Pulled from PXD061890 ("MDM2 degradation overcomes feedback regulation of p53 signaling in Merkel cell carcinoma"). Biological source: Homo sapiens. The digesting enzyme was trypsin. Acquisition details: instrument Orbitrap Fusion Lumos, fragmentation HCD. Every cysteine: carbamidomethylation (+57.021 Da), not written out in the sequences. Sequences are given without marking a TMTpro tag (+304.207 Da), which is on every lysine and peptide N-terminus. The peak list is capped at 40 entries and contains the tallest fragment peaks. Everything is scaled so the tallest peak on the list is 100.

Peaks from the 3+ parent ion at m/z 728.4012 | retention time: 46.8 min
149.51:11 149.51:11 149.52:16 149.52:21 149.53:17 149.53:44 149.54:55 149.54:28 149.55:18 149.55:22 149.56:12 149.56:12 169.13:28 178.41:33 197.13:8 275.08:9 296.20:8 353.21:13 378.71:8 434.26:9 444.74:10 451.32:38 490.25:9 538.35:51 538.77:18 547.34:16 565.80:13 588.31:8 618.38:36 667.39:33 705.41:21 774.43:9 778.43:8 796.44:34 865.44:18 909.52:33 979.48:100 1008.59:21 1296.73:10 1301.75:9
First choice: ELASCNPVVLEESK, probability 99%
Modified residues: only the fixed ones | Mass error: +0.8 ppm | Matched intensity: 54% | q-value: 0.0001 | Source protein: Chromodomain Y-like protein (CDYL, Q9Y232) | Position in protein: 539-552 | Observed mass: 2182.182 Da | Residues whose order the peaks leave open: P7-V8
Peaks accounted for: 169.13 is internal-PV-28; 197.13 is internal-PV; 275.08 is internal-CN; 296.20 is internal-PVV; 434.26 is b1; 451.32 is y1; 538.35 is y2; 547.34 is b2; 618.38 is b3; 667.39 is y3; 705.41 is b4; 778.43 is y4-18; 796.44 is y4; 865.44 is b5; 909.52 is y5; 979.48 is b6; 1008.59 is y6